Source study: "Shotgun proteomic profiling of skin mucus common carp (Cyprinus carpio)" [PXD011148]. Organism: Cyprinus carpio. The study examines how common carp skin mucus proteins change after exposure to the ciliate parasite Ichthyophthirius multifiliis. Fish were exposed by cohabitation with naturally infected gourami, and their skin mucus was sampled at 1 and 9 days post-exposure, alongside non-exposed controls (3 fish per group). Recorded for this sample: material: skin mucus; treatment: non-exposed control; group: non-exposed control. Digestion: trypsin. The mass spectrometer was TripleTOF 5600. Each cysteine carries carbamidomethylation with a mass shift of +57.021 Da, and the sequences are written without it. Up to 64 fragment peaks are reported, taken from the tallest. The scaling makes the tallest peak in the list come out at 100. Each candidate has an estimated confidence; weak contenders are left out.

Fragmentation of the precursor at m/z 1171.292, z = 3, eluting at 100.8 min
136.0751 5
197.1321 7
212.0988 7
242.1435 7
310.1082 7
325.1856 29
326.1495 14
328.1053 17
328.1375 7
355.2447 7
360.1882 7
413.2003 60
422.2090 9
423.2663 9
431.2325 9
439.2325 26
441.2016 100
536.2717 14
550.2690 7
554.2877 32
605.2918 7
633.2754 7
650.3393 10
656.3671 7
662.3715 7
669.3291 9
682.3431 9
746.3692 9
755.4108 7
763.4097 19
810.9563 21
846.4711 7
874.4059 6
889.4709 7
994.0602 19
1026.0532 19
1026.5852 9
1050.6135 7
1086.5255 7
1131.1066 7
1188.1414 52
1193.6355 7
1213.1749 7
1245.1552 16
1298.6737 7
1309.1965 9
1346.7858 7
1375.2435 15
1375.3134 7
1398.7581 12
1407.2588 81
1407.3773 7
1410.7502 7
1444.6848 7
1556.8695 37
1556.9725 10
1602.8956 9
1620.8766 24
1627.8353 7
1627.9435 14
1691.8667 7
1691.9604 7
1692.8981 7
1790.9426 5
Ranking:
* QSEILQPVQNPNLPYVAPISGGLREGM[+15.9949]ALYLK 0.90
Calculated mass: 3510.8545 Da
Intensity explained: 55%
Backbone bonds with an ion: 9 of 31
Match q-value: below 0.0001
Precursor neutral mass: 3510.854 Da
Order taken from the database: Q1-Q6, P7-V8, P11-L13, P14-V16, P18-I19, S20-L29, Y30-K32
Peak annotations:
136.0751: Y immonium
325.1856: int. QPV
326.1495: int. NPN
423.2663: y3
431.2325: int. PYVA
439.2325: int. PVQN
441.2016: b4-17
554.2877: b5-17
682.3431: b6-17
810.9563: y15(2+)
846.4711: y16(2+)
994.0602: y19-64(2+)
1026.0532: y19(2+)
1131.1066: y21-17(2+)
1188.1414: y22(2+)
1213.1749: y23-64(2+)
1245.1552: y23(2+)
1309.1965: y24(2+)
1398.7581: y26-17(2+)
1407.2588: y26(2+)
1410.7502: y13
1602.8956: y15-18
1620.8766: y15